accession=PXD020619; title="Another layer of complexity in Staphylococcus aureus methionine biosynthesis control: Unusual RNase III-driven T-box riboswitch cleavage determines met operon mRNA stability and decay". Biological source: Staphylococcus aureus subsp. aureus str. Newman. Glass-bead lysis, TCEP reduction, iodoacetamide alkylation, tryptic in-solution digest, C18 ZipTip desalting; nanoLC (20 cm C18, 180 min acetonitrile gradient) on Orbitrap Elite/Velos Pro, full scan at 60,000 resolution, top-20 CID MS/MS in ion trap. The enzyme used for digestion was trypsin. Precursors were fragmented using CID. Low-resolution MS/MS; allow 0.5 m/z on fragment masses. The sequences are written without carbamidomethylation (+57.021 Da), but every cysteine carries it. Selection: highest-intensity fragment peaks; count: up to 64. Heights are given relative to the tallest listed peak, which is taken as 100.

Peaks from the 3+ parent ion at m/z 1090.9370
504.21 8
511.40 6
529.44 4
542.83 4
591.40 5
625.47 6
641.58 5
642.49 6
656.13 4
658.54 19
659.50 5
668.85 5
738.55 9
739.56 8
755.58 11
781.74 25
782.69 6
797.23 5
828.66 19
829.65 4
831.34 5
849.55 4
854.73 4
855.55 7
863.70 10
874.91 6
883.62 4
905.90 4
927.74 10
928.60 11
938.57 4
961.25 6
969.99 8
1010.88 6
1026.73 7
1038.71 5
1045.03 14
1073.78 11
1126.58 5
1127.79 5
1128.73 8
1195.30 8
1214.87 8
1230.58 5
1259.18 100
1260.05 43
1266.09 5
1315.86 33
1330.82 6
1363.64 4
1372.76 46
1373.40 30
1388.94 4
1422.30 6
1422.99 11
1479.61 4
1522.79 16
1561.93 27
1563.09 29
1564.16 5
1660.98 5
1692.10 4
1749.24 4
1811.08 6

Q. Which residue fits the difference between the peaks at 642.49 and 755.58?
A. Delta = 113.09; match: leucine or isoleucine (L/I) (residue mass 113.08).

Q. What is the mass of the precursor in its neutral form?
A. The m/z less the proton mass (1.00728), all multiplied by 3, is 3269.789 Da.

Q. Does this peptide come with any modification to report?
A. Yes, the peptide carries a heavy SILAC label on K32.

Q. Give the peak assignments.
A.
658.54,y6+
828.66,y8+
927.74,y9+
1026.73,y10+
1127.79,y11+
1214.87,y12+
1561.93,y15+
781.74,y15++
1660.98,y16+
831.34,y16++
874.91,y17++
1045.03,y20++
1230.58,y24++
1259.18,y25++
1372.76,y27++
1522.79,y30++
642.49,b6+
755.58,b7+
883.62,b9+
641.58,y6-NH3+
1128.73,y22-H2O++
511.40,b5-NH3+
738.55,b7-NH3+
1692.10,b17-H2O+
659.50,y6+ 13C
829.65,y8+ 13C
1563.09,y15+ 13C

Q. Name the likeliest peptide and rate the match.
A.
  INSNVNIGANSVVLQSVPSYSTVVGIPGHIVK[Label:13C(6)15N(2)] (0.99)